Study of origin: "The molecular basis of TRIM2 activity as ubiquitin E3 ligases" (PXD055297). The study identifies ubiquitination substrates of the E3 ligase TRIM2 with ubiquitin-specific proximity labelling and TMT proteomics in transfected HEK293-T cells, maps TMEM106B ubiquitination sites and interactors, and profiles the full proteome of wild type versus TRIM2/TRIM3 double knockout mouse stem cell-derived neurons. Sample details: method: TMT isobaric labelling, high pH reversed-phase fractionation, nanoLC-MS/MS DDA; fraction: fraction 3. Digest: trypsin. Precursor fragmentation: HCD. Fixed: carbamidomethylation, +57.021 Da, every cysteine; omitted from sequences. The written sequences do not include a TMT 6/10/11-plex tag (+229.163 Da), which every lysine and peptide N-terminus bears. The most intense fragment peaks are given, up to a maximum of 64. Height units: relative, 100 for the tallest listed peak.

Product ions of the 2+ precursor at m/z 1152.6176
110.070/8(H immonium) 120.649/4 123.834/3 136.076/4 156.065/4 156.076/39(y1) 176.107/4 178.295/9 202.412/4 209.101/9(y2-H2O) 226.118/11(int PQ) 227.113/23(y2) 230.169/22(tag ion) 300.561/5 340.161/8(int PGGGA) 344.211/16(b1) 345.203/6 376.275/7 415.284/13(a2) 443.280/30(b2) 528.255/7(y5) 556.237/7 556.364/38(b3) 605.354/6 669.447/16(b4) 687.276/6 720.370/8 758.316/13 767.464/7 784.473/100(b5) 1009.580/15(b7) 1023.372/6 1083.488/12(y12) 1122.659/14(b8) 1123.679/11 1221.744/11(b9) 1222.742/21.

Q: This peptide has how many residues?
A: Peptide length = 21 residues.

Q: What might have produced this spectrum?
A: NVLLDPQLVPGGGASEMAVAH
P(correct): 99%

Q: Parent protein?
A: T-complex protein 1 subunit gamma (CCT3, P49368, Homo sapiens), residues 400 to 420; it is shared, with other genes numbering 1.

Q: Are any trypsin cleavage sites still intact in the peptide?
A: Missed sites: 0.

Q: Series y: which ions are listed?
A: y1, y2, y5 and y12.